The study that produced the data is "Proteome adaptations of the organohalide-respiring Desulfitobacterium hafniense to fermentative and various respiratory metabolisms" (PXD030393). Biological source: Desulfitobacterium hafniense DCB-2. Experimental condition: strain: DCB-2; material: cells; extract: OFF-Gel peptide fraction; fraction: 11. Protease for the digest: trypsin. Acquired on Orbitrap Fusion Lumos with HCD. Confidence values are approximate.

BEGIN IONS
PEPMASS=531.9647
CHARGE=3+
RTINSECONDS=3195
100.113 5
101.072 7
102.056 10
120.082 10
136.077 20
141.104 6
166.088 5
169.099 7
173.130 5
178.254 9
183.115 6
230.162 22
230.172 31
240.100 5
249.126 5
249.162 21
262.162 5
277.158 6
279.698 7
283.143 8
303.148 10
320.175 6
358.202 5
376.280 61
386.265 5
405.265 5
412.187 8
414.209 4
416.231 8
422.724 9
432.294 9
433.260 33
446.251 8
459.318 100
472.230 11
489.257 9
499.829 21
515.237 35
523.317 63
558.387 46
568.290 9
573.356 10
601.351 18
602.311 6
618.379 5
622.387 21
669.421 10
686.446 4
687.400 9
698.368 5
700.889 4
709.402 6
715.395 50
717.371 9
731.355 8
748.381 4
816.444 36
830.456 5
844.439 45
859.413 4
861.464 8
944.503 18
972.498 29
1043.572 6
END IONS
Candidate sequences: {"LYRPANEQVM(ox)K(tmt)": "near certain, 99%"}
PTMs: oxidation on M10 and a TMT 6/10/11-plex tag on K11; Formula: C67[13C]4H117N18[15N]O20S; Calculated monoisotopic mass: 1592.8548 Da; Precursor error: +11.0 ppm; Bonds covered: 8 of 10; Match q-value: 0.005; From protein: Large ribosomal subunit protein bL20 (rplT, B8FZK2); Species: Desulfitobacterium hafniense; Measured neutral mass: 1592.872 Da; Order not shown by the fragments: L1-Y2, P4-A5
Annotated peaks:
* 459.318 = y2-CH4SO
* 523.317 = y2
* 376.280 = y1
* 715.395 = b6
* 558.387 = y3-CH4SO
* 844.439 = b7
* 816.444 = a7
* 433.260 = b3
* 230.172 = cleaved tag
* 972.498 = b8
* 230.162 = y2-CH4SO^2+
* 622.387 = y3
* 249.162 = a2
* 136.077 = Y immonium
* 944.503 = a8
* 601.351 = b5
* 102.056 = E immonium
* 573.356 = a5
* 687.400 = a6
* 422.724 = b7^2+
* 283.143 = int(PAN)
* 416.231 = b3-NH3
* 412.187 = int(PANE)
* 169.099 = int(PA)
* 101.072 = Q immonium
* 141.104 = int(PA-CO)
* 277.158 = b2
* 320.175 = int(YR)
* 405.265 = a3
* 262.162 = y2^2+
* 698.368 = b6-NH3
* 358.202 = b6^2+
* 686.446 = y4-CH4SO
* 414.209 = b7-NH3^2+